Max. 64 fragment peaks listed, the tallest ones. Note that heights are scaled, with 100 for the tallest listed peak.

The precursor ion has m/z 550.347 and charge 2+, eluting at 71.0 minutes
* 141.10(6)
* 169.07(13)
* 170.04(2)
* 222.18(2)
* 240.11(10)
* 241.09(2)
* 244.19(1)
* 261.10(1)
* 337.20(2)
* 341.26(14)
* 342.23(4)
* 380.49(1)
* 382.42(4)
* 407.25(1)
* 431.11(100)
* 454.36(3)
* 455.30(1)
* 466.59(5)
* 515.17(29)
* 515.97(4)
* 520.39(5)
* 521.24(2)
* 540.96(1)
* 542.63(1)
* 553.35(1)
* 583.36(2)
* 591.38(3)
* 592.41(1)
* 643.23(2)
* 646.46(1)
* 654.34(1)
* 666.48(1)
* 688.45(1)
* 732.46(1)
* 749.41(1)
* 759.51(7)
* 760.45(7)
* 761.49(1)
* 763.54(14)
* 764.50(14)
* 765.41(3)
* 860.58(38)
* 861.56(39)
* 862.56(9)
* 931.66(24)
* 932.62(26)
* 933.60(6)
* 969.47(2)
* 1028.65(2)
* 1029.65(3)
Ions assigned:
244.19  y2
341.26  y3
454.36  y4
763.54  y7
382.42  y7^2
860.58  y8
431.11  y8^2
931.66  y9
466.59  y9^2
515.17  y10^2
169.07  b2
240.11  b3
337.20  b4
646.46  b7
759.51  b8
141.10  a2
455.30  y4 isotope
Shortlist: {"APAPPLVLPPK": "99%"}
Modified residues: none; Formula: C54H90N12O12; Intensity explained: 64%; Cleavages seen: 7 of 10; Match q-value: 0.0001; From protein: Transcription initiation factor TFIID subunit 3 (TAF3, Q5VWG9); Protein's organism: Homo sapiens

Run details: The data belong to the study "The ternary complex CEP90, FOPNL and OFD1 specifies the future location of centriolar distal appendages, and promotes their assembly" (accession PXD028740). Organism of origin: Homo sapiens. Sample conditions: strain: HEK293 Flp-In T-REx; material: centrosome-nucleus complexes; extract: streptavidin pull-down (BioID). Protease for the digest: trypsin. Acquired on Orbitrap Fusion with CID. Fragment m/z values are accurate only to about 0.5.